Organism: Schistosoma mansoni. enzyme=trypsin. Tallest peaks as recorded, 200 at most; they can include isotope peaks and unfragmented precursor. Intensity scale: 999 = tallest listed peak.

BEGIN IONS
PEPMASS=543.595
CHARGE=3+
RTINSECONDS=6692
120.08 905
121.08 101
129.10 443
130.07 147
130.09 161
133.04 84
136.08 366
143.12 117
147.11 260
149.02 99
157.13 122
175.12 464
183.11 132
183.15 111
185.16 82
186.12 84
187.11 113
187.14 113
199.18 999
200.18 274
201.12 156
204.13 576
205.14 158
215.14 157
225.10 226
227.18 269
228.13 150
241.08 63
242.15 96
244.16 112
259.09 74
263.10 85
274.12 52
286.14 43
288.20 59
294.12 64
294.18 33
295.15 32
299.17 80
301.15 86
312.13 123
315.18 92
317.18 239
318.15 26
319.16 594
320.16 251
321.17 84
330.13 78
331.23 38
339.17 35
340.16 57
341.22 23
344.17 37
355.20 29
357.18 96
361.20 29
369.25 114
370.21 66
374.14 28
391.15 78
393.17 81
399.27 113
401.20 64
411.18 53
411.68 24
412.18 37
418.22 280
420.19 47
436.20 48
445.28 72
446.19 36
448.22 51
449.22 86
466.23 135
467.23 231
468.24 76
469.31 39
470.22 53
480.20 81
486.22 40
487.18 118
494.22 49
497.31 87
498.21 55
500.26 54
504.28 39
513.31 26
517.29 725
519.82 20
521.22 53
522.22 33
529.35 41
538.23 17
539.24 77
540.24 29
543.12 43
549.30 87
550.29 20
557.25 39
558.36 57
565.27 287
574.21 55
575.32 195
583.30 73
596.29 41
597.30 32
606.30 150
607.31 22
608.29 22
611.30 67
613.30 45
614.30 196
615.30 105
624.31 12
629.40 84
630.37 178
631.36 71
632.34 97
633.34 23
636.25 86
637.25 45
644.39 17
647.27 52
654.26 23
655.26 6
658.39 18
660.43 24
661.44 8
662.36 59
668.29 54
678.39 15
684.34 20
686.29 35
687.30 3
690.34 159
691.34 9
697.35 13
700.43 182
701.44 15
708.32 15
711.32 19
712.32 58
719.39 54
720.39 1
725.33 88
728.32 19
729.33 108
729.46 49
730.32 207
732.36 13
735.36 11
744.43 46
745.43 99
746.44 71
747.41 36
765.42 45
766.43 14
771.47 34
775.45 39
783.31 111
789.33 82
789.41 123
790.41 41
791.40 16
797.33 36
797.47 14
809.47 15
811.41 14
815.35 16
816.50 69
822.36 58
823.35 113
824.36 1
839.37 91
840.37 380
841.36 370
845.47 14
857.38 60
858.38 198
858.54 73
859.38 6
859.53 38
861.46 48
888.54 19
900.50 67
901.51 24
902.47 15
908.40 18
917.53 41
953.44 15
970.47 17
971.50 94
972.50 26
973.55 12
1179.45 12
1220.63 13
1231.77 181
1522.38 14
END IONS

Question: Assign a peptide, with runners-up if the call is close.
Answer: SHSWLNNC[Carbamidomethyl]IVGWR (firm)

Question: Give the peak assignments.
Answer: 175.12 y1 | 361.20 y2 | 418.22 y3 | 517.29 y4 | 630.37 y5 | 225.10 b2 | 312.13 b3 | 498.21 b4 | 611.30 b5 | 725.33 b6 | 839.37 b7 | 420.19 b7++ | 344.17 y2-NH3 | 401.20 y3-NH3 | 500.26 y4-NH3 | 294.12 b3-H2O | 480.20 b4-H2O | 708.32 b6-NH3 | 822.36 b7-NH3 | 470.22 a4 | 583.30 a5 | 133.04 imm. C(cam)

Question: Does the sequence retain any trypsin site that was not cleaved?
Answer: No, none.